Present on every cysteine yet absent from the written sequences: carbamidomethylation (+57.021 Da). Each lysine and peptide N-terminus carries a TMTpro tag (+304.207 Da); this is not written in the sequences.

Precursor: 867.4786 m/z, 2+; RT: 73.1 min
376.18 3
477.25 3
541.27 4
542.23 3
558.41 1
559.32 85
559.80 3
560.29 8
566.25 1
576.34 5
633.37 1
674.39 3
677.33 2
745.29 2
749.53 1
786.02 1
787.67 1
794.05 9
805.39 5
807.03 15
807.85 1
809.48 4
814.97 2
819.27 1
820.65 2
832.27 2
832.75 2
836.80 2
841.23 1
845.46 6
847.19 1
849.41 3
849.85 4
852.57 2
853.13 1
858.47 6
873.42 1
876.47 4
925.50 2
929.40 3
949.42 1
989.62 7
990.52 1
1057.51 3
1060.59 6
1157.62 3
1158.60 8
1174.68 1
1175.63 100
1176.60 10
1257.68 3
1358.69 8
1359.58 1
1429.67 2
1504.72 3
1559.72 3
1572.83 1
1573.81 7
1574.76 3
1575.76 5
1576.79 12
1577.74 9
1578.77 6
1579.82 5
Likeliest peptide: ATVTQALADPTWR
ID confidence: 0.99
PTMs: only the fixed ones
Precursor mass error: -0.4 ppm
Bond coverage: 10 of 12
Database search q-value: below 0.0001
Observed mass: 1732.943 Da
Marked peaks:
- b1, 376.18
- b2, 477.25
- y4-H2O, 541.27
- y4, 559.32
- b3, 576.34
- y5, 674.39
- b4, 677.33
- y6, 745.29
- b5, 805.39
- b6, 876.47
- y8, 929.40
- b7, 989.62
- b7 13C, 990.52
- y9, 1057.51
- b8, 1060.59
- b9-H2O, 1157.62
- b9, 1175.63
- b9 13C, 1176.60
- y11, 1257.68
- y12, 1358.69
- y12 13C, 1359.58
- b12, 1559.72

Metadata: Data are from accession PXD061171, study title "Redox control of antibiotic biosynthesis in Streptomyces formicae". Sample: Streptomyces formicae. The sample: material: whole-cell biomass; medium: SFM agar; time: 5 days growth. The peptides result from digestion with trypsin. These are CID spectra acquired on Orbitrap Eclipse. Fragment masses are of low resolution, good to about 0.5 m/z.